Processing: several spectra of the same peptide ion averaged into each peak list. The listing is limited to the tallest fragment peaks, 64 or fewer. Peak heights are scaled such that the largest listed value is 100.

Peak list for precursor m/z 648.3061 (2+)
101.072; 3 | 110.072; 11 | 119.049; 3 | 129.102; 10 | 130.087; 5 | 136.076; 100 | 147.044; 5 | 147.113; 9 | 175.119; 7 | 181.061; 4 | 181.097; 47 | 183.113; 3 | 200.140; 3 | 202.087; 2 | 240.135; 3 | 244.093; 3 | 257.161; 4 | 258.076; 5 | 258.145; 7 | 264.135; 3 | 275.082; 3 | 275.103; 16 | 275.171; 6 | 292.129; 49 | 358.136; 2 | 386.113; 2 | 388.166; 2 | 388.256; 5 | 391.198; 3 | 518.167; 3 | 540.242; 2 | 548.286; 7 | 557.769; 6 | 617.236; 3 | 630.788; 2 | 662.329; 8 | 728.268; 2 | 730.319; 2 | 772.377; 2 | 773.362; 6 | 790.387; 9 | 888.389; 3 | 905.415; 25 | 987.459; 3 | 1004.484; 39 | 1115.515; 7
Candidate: YQVDQNC(cam)LQK, 0.99
Modifications: carbamidomethylation on C7; Monoisotopic mass: 1294.5976 Da; Protein match: Phosphoethanolamine transferase EptA (eptA, P30845); Protein's organism: Escherichia coli
Labelled peaks:
147.113  y1 +K
275.171  y2 +Q
388.256  y3 +L
548.286  y4 +C(cam)
662.329  y5 +N
790.387  y6 +Q
905.415  y7 +D
1004.484  y8 +V
292.129  b2 +YQ
391.198  b3 +V
129.102  y1-H2O
130.087  y1-NH3
257.161  y2-H2O
258.145  y2-NH3
773.362  y6-NH3
888.389  y7-NH3
987.459  y8-NH3
1115.515  y9-NH3
557.769  y9-H2O^2+
275.103  b2-NH3
730.319  b6-H2O
264.135  a2
244.093  DQ internal
275.082  NC(cam) internal
358.136  DQN internal
388.166  NC(cam)L internal
518.167  DQNC(cam) internal
101.072  imm(Q)
136.076  imm(Y)

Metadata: Source organism: Escherichia coli. The peptide ions were fragmented by HCD.